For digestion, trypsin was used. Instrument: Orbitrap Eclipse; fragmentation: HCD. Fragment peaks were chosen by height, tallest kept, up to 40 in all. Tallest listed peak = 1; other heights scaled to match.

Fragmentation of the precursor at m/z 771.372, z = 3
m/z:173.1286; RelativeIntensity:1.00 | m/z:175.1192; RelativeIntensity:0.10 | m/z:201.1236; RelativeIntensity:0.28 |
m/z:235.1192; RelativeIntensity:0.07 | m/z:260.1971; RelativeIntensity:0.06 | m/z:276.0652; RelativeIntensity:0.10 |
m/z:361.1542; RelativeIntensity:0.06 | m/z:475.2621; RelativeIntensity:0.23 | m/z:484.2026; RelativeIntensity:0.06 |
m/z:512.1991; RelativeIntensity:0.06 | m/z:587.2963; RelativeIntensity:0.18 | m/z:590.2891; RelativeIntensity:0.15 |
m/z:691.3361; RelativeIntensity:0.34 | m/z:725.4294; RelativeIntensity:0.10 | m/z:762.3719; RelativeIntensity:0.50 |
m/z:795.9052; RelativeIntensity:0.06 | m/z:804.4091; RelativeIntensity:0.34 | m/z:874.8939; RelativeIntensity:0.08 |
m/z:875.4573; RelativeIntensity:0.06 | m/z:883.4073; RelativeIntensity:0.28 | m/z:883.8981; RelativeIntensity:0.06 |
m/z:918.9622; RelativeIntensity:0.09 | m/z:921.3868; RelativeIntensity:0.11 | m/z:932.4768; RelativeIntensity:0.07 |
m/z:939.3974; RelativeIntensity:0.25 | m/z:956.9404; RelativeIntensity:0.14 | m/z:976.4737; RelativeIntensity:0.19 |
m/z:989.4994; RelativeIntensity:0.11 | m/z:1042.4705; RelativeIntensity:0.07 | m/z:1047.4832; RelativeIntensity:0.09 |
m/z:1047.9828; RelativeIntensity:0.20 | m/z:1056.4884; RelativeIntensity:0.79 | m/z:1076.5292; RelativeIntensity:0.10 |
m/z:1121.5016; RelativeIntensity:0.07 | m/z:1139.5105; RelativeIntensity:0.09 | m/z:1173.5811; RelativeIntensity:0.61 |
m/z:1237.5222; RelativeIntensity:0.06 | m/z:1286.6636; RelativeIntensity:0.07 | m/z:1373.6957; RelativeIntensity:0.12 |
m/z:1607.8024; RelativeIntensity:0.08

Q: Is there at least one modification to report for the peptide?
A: Yes, as follows: carbamidomethylation on C3.

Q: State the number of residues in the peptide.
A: 22 amino acid residues.

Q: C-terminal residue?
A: Arginine, written R.

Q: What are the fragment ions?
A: 175.12 y1 | 475.26 y4 | 590.29 y5 | 691.34 y6 | 762.37 y7 | 875.46 y8 | 932.48 y9 | 989.50 y10 | 1076.53 y11 | 1173.58 y12 | 587.30 y12++ | 1286.66 y13 | 1373.70 y14 | 1607.80 y16 | 804.41 y16++ | 918.96 y18++ | 976.47 y19++ | 1056.49 y20++ | 201.12 b2 | 361.15 b3 | 939.40 b8 | 1139.51 b10 | 1047.48 y20-H2O++ | 1047.98 y20-NH3++ | 921.39 b8-H2O | 1121.50 b10-H2O | 173.13 a2 | 235.12 int. PH | 276.07 int. C[Carbamidomethyl]D

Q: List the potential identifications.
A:
- TVC[Carbamidomethyl]DTQPHSLPSGGLATDAQTR	very strong, 99%